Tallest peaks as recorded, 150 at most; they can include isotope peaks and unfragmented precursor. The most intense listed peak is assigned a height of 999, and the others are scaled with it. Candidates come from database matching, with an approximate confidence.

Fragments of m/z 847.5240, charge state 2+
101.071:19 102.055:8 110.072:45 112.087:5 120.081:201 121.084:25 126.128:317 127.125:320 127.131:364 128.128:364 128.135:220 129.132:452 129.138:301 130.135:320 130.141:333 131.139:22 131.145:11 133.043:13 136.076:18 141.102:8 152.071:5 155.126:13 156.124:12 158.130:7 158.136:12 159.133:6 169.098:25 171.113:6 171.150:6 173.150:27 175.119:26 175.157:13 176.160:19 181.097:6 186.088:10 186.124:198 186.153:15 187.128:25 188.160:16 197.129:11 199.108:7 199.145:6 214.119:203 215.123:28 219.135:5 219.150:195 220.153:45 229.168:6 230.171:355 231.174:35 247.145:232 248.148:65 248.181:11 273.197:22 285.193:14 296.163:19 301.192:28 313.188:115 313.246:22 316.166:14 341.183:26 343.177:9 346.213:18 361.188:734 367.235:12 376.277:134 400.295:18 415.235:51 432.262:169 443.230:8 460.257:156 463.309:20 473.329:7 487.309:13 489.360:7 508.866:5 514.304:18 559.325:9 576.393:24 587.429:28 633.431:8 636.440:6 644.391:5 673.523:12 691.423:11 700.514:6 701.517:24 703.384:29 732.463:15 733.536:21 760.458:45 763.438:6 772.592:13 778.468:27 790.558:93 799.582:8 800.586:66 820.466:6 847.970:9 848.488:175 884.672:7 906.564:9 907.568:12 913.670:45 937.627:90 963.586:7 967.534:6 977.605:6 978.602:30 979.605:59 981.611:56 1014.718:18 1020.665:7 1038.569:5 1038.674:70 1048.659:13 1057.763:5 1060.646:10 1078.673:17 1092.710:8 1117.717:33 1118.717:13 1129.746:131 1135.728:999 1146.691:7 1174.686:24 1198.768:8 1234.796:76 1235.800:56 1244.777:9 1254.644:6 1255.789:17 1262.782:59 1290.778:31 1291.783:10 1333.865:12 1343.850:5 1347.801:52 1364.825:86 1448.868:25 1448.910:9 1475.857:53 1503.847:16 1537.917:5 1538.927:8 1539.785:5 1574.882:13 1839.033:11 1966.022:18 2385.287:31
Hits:
1) FVNVVPTFGK[TMT6plex]K[TMT6plex] - confident
Mass error: +0.1 ppm
Explained intensity: 78%
Bonds covered: 9 of 10
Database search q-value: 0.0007
Observed mass: 1693.033 Da
Stretches of unproven order: F1-V2
Assignments: 120.081: imm. F, 121.084: imm. F iso1, 126.128: reporter ion, 127.125: reporter ion, 127.131: reporter ion, 128.128: reporter ion, 128.135: reporter ion, 129.132: reporter ion, 129.138: reporter ion, 130.135: reporter ion, 130.141: reporter ion, 131.139: reporter ion, 131.145: reporter ion, 171.113: int(PT-CO), 171.150: int(VV-CO), 181.097: int(PT-H2O), 186.124: int(VN-CO), 187.128: int(VN-CO) iso1, 197.129: int(VP), 199.108: int(PT), 199.145: int(VV), 214.119: int(VN), 215.123: int(VN) iso1, 219.150: a2, 220.153: a2 iso1, 230.171: tag ion, 231.174: tag ion iso1, 247.145: b2, 248.148: b2 iso1, 313.188: int(VNV), 343.177: b3-H2O, 361.188: b3, 376.277: y1, 432.262: a4, 443.230: b4-NH3, 460.257: b4, 559.325: b5, 733.536: y2, 760.458: int(PTFGK[TMT6plex]), 790.558: y3, 937.627: y4, 1020.665: y5-H2O, 1038.674: y5, 1117.717: y6-H2O, 1118.717: y6-H2O iso1, 1135.728: y6, 1234.796: y7, 1235.800: y7 iso1, 1333.865: y8

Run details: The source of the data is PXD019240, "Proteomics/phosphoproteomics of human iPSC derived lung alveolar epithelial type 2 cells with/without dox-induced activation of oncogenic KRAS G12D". The sample material stems from Homo sapiens. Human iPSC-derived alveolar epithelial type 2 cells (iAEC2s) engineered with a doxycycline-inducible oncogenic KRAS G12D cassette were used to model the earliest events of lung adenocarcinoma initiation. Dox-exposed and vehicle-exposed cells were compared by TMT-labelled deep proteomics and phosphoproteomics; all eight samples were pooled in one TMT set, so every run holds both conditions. Recorded for this sample: strain: iPSC line with NKX2-1 GFP and SFTPC tdTomato reporters; material: iPSC-derived alveolar epithelial type 2 cells; genotype: doxycycline-inducible KRAS G12D in AAVS1; extract: whole proteome; tmt mix: doxycycline vs vehicle. The proteins underwent trypsin digestion. The spectra were recorded on Q Exactive HF-X. The peak lists were processed by MaxQuant, which moves fragments of known charge to their 1+ m/z.